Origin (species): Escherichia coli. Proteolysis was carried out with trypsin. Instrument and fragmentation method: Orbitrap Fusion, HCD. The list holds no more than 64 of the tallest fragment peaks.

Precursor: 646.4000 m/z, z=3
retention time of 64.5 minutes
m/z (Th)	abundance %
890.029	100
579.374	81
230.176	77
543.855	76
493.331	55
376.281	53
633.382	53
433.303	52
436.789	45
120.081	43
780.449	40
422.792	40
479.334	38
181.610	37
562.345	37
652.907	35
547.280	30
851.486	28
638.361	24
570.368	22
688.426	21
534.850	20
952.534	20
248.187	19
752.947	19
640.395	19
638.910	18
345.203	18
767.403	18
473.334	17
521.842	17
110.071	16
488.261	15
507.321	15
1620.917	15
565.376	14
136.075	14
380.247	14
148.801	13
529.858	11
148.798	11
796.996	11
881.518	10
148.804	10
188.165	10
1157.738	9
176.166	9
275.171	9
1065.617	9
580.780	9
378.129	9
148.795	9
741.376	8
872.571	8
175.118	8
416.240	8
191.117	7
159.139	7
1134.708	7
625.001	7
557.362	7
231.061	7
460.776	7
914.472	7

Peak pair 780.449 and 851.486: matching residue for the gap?
The peaks are 71.037 apart, matching alanine (A) with residue mass 71.037.

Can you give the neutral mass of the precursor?
Evaluating 3 × (m/z − 1.00728) gives 1936.178 Da.

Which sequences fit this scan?
[TMT6plex]-DK[TMT6plex]GLLTAFAEGK[TMT6plex]
Certainty: 99%
Runners-up: -

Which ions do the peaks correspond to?
b7²⁺ 579.37
b6²⁺ 543.86
b5²⁺ 493.33
y1 376.28
y4 633.38
y2 433.30
b4²⁺ 436.79
F immonium 120.08
y5 780.45
y3 562.35
b8²⁺ 652.91
y6 851.49
b7-H2O²⁺ 570.37
b9²⁺ 688.43
b6-H2O²⁺ 534.85
y7 952.53
b10²⁺ 752.95
p-H2O³⁺ 640.40
b1 345.20
b3²⁺ 380.25
y11²⁺ 797.00
b7 1157.74
y8 1065.62
b4 872.57

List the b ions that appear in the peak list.
b1, b3, b4, b5, b6, b7, b8, b9 and b10.

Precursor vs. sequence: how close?
The computed m/z is 646.3940; the error is therefore +9.3 ppm.

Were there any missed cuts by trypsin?
Yes, 1: after K2.

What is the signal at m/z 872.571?
What appears at m/z 872.571 is b4, namely the first 4 residues (DKGL), charge 1+.